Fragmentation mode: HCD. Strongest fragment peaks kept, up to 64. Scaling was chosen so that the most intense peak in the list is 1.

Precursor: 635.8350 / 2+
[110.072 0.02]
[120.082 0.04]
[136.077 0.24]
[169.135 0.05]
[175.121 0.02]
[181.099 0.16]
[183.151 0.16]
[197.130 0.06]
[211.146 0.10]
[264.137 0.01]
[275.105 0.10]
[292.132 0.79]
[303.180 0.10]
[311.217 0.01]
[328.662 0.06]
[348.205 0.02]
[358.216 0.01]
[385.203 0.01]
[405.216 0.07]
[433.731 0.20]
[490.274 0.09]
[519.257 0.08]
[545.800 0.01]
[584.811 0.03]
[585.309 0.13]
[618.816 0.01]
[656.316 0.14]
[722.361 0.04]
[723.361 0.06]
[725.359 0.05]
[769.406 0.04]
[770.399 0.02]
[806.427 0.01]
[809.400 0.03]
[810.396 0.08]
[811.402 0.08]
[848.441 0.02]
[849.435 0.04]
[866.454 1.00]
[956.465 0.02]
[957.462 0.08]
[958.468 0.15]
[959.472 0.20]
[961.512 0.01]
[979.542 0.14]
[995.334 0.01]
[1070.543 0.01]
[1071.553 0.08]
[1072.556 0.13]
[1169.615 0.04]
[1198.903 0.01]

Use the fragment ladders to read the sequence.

The precursor appears at m/z 635.8350 with charge 2+; its neutral mass is 1269.655 Da.

y ladder, starting at 19.018 for water plus a proton, read from the C-terminus:
y1 175.121: +156.103 = R
y2 303.180: +128.059 = Q
y4 519.257: +216.077 = a gap that may be D + T, or E + S (this step gives no order)
y5 656.316: +137.059 = H
y6 769.406: +113.090 = L/I
y7 866.454: +97.048 = P
y8 979.542: +113.088 = L/I
Delta mass, final y ion to intact peptide (MH+): 291.12 = a gap that may be Q + Y (this step gives no order)

The b ions, taken from the N-terminus, build up from a proton (1.007):
b2 292.132: +291.125 = a gap that may be Q + Y (this step gives no order)
b3 405.216: +113.084 = L/I

Reading, N- to C-terminus: [gap 291.125]LPLH[gap 216.077]QR (unresolved stretches are given as masses). Each L may be isoleucine.

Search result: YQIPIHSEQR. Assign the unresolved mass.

YQ accounts for the 291.125 gap (calc. 291.122).
SE accounts for the 216.077 gap (calc. 216.075).
Total: 1269.647 Da calculated, 1269.655 Da from the precursor.

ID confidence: confident
Peaks accounted for: imm. H at 110.07, imm. Y at 136.08, y1 at 175.12, int. IP-CO at 183.15, int. IP at 211.15, a2 at 264.14, b2-NH3 at 275.11, b2 at 292.13, y2 at 303.18, y5++ at 328.66, int. PIH at 348.21, y6++ at 385.20, b3 at 405.22, y7++ at 433.73, y8++ at 490.27, y4 at 519.26, y5 at 656.32, y6 at 769.41, y7-H2O at 848.44, y7-NH3 at 849.44, y7 at 866.45, y8 at 979.54